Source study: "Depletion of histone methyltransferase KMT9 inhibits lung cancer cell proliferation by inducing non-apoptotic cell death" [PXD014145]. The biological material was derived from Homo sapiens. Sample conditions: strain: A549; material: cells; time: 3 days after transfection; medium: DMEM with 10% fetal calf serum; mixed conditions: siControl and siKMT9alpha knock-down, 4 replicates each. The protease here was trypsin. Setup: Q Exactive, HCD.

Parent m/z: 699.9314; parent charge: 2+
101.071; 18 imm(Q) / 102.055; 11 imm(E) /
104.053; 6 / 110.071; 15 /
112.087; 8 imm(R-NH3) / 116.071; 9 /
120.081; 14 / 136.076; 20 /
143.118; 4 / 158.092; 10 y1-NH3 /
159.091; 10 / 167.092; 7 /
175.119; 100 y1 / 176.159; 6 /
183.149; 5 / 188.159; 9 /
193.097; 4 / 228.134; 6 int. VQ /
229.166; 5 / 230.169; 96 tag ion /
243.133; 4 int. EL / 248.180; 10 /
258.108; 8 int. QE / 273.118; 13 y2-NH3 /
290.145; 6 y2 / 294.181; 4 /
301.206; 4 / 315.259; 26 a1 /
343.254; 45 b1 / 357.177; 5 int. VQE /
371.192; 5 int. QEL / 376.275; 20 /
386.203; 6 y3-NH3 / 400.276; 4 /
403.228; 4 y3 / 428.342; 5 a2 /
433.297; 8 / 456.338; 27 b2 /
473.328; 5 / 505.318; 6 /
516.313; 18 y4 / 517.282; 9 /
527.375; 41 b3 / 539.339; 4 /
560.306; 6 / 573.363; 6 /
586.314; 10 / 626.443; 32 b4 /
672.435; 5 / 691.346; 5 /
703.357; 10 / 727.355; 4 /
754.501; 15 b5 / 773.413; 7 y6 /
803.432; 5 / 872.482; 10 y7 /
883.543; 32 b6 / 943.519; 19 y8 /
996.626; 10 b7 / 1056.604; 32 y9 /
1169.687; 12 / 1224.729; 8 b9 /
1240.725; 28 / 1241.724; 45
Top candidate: [+229.1629]-LLAVQELLDR
Estimated probability: 0.99
Explained intensity: 66%
Bonds covered: 9 of 9
Protein: Endonuclease/exonuclease/phosphatase family domain-containing protein 1 (EEPD1, Q7L9B9)
Observed mass: 1397.848 Da
Order not fixed by the main ion series: none